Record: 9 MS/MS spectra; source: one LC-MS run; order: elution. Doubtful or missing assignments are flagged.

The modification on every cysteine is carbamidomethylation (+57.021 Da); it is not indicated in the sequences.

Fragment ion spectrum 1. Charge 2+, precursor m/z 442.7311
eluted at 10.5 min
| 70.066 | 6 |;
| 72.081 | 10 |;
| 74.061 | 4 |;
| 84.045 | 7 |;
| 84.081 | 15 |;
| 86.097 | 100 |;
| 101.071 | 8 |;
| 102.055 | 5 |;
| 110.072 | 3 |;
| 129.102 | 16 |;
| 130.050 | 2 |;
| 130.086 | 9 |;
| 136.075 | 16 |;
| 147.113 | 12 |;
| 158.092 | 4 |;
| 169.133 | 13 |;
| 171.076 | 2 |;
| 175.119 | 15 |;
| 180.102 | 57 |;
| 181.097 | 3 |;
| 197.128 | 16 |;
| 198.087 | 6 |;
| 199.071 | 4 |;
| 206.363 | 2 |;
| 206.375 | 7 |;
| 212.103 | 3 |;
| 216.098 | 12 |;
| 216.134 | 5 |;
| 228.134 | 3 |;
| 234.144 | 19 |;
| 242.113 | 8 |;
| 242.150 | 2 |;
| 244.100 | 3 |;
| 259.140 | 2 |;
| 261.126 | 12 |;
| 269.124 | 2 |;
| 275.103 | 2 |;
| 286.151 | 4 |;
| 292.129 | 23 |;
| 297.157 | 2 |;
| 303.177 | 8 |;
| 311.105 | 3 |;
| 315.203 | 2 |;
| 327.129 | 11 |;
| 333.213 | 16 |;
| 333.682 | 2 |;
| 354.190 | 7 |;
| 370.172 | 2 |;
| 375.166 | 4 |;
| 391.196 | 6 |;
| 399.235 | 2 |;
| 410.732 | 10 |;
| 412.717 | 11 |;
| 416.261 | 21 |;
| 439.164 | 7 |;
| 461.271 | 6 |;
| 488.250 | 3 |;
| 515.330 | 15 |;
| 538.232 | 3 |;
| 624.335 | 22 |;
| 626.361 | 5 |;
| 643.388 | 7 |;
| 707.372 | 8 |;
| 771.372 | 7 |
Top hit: LM(ox)YQVSK (0.99)
Modifications: oxidation on M2 | Explained intensity: 53% | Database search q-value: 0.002 | Protein's organism: Mus musculus | Measured neutral mass: 883.448 Da
Peak identities: 147.113 is y1 | 234.144 is y2 | 333.213 is y3 | 461.271 is y4 | 624.335 is y5 | 771.372 is y6 | 261.126 is b2 | 129.102 is y1-H2O | 130.086 is y1-NH3 | 216.134 is y2-H2O | 315.203 is y3-H2O | 707.372 is y6-CH4SO | 197.128 is b2-CH4SO | 488.250 is b4-CH4SO | 410.732 is parent-CH4SO^2+ | 391.196 is YQV internal | 439.164 is M(ox)YQ internal | 538.232 is M(ox)YQV internal | 72.081 is imm. V | 84.045 is imm. Q-NH3 | 84.081 is imm. K-NH3 | 86.097 is imm. L/I | 101.071 is imm. Q | 136.075 is imm. Y

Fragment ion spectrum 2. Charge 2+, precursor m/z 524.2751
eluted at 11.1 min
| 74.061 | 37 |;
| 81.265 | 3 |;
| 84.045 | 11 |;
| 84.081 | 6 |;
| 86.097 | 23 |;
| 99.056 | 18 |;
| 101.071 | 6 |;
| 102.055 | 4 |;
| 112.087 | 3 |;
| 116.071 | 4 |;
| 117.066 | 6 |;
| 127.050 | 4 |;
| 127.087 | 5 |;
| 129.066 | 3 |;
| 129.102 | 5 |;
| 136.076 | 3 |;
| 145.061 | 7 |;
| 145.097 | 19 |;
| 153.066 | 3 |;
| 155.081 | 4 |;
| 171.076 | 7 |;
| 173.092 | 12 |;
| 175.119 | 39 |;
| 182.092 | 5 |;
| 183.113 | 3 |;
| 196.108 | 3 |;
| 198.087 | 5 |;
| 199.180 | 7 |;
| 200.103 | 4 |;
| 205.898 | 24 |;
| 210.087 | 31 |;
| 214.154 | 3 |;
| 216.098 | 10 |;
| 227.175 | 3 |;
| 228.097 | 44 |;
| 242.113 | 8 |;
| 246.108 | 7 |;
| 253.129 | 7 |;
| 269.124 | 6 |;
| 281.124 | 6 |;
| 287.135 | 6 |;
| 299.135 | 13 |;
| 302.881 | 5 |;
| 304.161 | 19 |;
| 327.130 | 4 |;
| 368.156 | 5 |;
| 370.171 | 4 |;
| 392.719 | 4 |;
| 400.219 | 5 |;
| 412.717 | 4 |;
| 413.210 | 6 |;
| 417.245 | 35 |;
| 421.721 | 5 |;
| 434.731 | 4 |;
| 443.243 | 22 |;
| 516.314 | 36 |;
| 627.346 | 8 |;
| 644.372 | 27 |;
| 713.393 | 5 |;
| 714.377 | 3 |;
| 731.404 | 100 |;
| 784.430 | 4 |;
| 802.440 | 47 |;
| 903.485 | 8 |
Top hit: GSTASQVLQ(deam)R (0.99)
Modifications: deamidation on Q9 | Explained intensity: 74% | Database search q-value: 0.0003 | Protein's organism: Mus musculus | Measured neutral mass: 1046.536 Da
Peak identities: 175.119 is y1 | 304.161 is y2 | 417.245 is y3 | 516.314 is y4 | 644.372 is y5 | 731.404 is y6 | 802.440 is y7 | 903.485 is y8 | 145.061 is b2 | 246.108 is b3 | 287.135 is y2-NH3 | 400.219 is y3-NH3 | 627.346 is y5-NH3 | 713.393 is y6-H2O | 714.377 is y6-NH3 | 784.430 is y7-H2O | 392.719 is y7-H2O^2+ | 443.243 is y8-H2O^2+ | 127.050 is b2-H2O | 228.097 is b3-H2O | 299.135 is b4-H2O | 117.066 is a2 | 145.097 is TA-CO internal | 155.081 is TA-H2O internal | 173.092 is TA internal | 198.087 is SQ-H2O internal | 216.098 is SQ internal | 74.061 is imm. T | 84.045 is imm. Q-NH3 | 86.097 is imm. L/I | 101.071 is imm. Q | 112.087 is imm. R-NH3

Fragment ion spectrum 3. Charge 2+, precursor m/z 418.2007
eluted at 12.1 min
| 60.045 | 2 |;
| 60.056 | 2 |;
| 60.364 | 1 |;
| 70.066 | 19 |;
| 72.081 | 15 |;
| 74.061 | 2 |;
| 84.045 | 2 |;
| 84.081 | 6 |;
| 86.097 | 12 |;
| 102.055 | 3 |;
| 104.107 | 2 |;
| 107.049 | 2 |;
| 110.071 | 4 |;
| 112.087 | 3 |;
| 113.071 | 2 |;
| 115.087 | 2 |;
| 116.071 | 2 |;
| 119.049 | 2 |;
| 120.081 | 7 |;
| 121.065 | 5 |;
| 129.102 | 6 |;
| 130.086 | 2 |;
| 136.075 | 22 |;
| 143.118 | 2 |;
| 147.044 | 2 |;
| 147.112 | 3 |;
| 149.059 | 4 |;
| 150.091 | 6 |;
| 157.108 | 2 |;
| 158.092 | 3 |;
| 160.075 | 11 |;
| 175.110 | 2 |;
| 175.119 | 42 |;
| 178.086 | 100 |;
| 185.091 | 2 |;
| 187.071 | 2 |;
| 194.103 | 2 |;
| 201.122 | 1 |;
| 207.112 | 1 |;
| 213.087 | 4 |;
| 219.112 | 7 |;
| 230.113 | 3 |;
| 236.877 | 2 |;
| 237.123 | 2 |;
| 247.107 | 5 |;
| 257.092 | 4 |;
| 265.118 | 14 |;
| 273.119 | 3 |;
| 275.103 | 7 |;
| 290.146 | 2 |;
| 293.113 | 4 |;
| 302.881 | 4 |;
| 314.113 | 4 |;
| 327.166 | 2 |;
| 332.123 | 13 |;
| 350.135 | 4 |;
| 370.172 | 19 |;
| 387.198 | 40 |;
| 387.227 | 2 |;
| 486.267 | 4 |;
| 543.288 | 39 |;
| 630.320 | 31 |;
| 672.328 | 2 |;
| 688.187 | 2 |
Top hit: (ac)-YSGVPDR (0.90)
Modifications: acetylation on the N-terminus | Explained intensity: 74% | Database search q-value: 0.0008 | Measured neutral mass: 834.387 Da
Peak identities: 175.119 is y1 | 290.146 is y2 | 387.198 is y3 | 486.267 is y4 | 543.288 is y5 | 630.320 is y6 | 293.113 is b2 | 350.135 is b3 | 157.108 is y1-H2O | 158.092 is y1-NH3 | 273.119 is y2-NH3 | 370.172 is y3-NH3 | 275.103 is b2-H2O | 332.123 is b3-H2O | 178.086 is a1 | 265.118 is a2 | 185.091 is PD-CO internal | 213.087 is PD internal | 60.045 is imm. S | 70.066 is imm. P | 72.081 is imm. V | 112.087 is imm. R-NH3 | 136.075 is imm. Y

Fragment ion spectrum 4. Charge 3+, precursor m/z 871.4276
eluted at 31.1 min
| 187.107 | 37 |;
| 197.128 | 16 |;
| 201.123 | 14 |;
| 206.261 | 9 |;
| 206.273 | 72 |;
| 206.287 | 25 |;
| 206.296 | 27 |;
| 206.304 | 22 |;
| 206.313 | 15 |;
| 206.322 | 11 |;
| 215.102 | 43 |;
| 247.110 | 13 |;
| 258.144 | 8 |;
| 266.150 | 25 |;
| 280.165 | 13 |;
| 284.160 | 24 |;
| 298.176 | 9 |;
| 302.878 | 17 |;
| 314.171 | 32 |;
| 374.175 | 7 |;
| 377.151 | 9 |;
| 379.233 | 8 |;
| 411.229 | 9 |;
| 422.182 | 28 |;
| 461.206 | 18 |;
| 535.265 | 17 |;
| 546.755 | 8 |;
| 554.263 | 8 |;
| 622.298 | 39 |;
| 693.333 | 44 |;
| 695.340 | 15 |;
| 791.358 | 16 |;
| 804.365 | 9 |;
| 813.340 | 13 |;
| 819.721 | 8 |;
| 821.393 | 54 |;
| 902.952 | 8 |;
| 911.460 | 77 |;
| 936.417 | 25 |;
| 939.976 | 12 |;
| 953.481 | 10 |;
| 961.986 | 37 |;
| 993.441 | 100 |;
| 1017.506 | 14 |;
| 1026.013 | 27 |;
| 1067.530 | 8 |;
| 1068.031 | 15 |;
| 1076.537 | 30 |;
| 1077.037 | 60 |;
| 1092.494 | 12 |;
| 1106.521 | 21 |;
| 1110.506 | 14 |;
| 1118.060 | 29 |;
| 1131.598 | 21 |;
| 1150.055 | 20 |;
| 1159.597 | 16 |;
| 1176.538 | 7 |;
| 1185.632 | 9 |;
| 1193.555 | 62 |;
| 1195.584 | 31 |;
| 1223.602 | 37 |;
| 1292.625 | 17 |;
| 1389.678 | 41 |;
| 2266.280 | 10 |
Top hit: no peptide assigned
Measured neutral mass: 2611.261 Da

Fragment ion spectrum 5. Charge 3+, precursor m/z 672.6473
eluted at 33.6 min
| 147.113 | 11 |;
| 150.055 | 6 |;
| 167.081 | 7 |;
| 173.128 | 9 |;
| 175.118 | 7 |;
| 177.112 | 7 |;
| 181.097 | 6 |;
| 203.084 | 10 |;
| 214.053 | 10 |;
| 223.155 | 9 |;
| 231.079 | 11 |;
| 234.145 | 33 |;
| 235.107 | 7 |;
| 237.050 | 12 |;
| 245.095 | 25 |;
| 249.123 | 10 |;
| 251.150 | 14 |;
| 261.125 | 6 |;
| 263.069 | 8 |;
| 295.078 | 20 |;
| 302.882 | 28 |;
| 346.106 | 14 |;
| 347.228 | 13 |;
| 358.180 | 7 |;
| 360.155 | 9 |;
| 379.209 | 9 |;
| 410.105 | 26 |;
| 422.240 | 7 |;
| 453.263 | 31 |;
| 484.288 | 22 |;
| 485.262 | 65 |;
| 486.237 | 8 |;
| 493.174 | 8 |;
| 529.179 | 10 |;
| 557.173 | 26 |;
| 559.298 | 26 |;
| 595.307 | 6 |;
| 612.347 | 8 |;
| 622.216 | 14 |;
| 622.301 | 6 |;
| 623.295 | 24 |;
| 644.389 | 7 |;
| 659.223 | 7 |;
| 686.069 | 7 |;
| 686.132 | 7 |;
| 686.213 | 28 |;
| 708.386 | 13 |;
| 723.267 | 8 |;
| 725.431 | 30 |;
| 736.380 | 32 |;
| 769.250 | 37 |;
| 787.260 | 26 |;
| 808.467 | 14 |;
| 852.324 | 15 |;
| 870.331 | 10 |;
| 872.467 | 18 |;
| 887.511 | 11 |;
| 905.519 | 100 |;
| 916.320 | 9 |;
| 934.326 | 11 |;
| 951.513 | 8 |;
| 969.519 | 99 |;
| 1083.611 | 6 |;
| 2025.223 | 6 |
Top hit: M(diox)MDFETFLPM(ox)LQHISK (0.75); MM(diox)DFETFLPM(ox)LQHISK (0.15)
Protein's organism: Mus musculus | Measured neutral mass: 2014.920 Da
Peak identities (top candidate): 147.113 is y1 | 234.145 is y2 | 347.228 is y3 | 484.288 is y4 | 612.347 is y5 | 725.431 is y6 | 872.467 is y7 | 969.519 is y8 | 485.262 is y8^2+ | 295.078 is b2 | 410.105 is b3 | 557.173 is b4 | 686.213 is b5 | 787.260 is b6 | 934.326 is b7 | 808.467 is y7-CH4SO | 905.519 is y8-CH4SO | 951.513 is y8-H2O | 453.263 is y8-CH4SO^2+ | 769.250 is b6-H2O | 916.320 is b7-H2O | 529.179 is a4 | 223.155 is HI-CO internal | 245.095 is PM(ox) internal | 249.123 is TF internal | 251.150 is HI internal | 261.125 is M(ox)L internal | 358.180 is LPM(ox) internal | 379.209 is LQH internal | 486.237 is PM(ox)LQ internal | 623.295 is PM(ox)LQH internal | 736.380 is PM(ox)LQHI internal

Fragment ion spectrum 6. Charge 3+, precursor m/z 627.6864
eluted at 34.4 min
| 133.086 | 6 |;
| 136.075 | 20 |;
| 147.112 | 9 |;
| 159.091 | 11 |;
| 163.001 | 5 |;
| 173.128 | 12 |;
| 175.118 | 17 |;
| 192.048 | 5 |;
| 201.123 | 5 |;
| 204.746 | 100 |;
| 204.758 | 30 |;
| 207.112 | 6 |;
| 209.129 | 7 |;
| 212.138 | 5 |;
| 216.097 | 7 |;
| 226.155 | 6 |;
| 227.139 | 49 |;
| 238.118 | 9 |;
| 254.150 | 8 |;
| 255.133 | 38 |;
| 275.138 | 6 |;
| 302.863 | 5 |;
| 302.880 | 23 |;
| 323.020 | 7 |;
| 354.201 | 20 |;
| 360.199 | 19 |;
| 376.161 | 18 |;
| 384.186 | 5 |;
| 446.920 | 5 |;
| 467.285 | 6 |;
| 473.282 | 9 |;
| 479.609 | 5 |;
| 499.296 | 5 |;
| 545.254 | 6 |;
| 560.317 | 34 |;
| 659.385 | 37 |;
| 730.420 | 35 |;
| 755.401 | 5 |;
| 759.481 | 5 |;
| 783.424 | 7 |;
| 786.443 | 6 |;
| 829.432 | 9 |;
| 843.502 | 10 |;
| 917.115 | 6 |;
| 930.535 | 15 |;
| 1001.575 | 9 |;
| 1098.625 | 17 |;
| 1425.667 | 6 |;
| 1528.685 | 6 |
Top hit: (+26)-DIVLTQSPASLAVSLGQR (0.85)
Modifications: an acetaldehyde adduct on the N-terminus | Explained intensity: 50% | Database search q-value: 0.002 | Measured neutral mass: 1880.037 Da
Peak identities: 175.118 is y1 | 360.199 is y3 | 473.282 is y4 | 560.317 is y5 | 659.385 is y6 | 730.420 is y7 | 843.502 is y8 | 930.535 is y9 | 1001.575 is y10 | 1098.625 is y11 | 255.133 is b2 | 354.201 is b3 | 467.285 is b4 | 783.424 is b7 | 227.139 is a2 | 173.128 is SL-CO internal | 201.123 is SL internal | 216.097 is QS internal | 384.186 is QSPA internal

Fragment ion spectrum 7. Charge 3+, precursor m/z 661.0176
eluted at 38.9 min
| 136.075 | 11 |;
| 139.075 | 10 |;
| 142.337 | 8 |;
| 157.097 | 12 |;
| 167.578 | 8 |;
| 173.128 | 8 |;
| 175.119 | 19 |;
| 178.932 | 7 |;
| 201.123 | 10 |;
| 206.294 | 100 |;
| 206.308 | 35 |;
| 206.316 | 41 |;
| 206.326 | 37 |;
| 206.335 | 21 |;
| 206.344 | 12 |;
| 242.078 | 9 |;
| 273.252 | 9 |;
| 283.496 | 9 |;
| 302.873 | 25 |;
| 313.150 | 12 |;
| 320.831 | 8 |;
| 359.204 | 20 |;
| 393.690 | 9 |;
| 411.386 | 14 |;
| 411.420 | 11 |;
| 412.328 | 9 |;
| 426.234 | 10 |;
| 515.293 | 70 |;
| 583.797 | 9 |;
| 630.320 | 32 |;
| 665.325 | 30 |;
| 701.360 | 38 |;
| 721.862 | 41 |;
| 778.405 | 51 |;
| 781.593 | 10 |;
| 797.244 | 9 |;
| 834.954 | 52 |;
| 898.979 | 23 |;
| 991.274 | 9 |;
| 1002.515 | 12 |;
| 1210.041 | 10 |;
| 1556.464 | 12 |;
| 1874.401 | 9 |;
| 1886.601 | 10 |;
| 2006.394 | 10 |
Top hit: unidentified
Measured neutral mass: 1980.031 Da

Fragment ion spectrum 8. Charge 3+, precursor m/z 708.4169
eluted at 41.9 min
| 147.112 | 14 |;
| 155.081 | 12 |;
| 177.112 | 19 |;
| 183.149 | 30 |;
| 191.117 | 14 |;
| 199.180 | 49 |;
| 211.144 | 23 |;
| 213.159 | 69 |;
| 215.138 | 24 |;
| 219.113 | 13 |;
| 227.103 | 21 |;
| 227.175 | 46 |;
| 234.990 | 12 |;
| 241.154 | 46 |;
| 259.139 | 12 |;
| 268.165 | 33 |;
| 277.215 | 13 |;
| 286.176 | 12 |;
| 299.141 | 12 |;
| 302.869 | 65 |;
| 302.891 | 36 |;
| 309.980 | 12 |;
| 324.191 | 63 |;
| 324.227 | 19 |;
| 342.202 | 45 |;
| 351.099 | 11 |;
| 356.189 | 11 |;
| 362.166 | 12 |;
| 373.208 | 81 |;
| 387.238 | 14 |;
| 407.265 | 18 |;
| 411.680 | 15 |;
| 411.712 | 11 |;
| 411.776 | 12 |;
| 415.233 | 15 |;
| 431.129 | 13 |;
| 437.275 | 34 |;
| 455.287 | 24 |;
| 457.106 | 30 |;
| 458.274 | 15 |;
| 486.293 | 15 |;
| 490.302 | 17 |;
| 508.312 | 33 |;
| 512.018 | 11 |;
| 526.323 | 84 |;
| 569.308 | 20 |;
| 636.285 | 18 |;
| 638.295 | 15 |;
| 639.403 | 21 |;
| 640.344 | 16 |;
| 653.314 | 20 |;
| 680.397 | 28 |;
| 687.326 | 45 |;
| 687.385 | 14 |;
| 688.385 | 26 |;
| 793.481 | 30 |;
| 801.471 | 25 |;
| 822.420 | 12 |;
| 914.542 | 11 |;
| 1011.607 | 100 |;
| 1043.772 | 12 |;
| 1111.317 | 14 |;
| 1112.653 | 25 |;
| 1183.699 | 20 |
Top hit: (ac)-VVTIAPGLFATPLLTTLPEK (0.90)
Modifications: acetylation on the N-terminus | Explained intensity: 58% | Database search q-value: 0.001 | Protein's organism: Mus musculus | Measured neutral mass: 2122.229 Da
Peak identities: 147.112 is y1 | 373.208 is y3 | 486.293 is y4 | 688.385 is y6 | 801.471 is y7 | 1183.699 is y11 | 241.154 is b2 | 342.202 is b3 | 455.287 is b4 | 526.323 is b5 | 680.397 is b7 | 793.481 is b8 | 324.191 is b3-H2O | 437.275 is b4-H2O | 508.312 is b5-H2O | 213.159 is a2 | 155.081 is PG internal | 183.149 is PL-CO internal | 191.117 is FA-CO internal | 199.180 is LL-CO internal | 211.144 is PL internal | 215.138 is TI internal | 219.113 is FA internal | 227.103 is PE internal | 227.175 is LL internal | 268.165 is PGL internal | 286.176 is TIA internal | 324.227 is PLL internal | 415.233 is PGLF internal | 639.403 is PLLTTL internal

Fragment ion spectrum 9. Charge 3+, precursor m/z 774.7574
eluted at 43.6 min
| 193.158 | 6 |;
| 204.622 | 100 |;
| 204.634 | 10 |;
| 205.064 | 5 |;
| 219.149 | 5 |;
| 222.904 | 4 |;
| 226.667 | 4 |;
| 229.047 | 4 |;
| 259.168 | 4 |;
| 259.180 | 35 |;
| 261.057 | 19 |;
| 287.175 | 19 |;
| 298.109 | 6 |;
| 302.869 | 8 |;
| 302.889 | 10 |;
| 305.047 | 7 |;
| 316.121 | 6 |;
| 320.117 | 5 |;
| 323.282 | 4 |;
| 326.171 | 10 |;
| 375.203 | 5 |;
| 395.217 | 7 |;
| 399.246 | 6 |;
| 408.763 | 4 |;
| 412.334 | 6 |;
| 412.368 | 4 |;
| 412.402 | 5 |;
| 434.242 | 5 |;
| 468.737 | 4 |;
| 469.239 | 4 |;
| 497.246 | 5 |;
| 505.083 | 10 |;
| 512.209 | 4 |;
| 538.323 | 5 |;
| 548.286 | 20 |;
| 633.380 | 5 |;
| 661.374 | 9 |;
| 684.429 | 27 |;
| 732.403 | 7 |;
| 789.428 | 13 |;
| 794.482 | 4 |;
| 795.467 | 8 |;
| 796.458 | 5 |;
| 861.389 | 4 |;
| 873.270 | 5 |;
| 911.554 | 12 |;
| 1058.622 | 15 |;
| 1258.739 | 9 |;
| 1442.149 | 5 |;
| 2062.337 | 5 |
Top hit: (+26)-FLFGGLAGM(ox)GATVFVQPLDLVK (0.40)
Measured neutral mass: 2321.250 Da
Peak identities: 684.429 is y6 | 911.554 is y8 | 1058.622 is y9 | 1258.739 is y11 | 287.175 is b2 | 434.242 is b3 | 548.286 is b5 | 661.374 is b6 | 732.403 is b7 | 789.428 is b8 | 794.482 is y7-H2O | 795.467 is y7-NH3 | 259.180 is a2 | 326.171 is PLD internal | 375.203 is FVQ internal | 538.323 is PLDLV internal

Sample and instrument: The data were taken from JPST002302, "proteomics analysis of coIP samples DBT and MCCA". The biological source of the sample is Mus musculus. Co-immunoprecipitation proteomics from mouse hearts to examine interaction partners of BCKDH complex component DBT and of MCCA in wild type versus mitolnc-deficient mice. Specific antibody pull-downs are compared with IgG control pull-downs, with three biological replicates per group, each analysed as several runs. Sample conditions: treatment: IgG control pull-down. The proteins were cleaved with trypsin. Instrument: Q Exactive (fragmentation by HCD).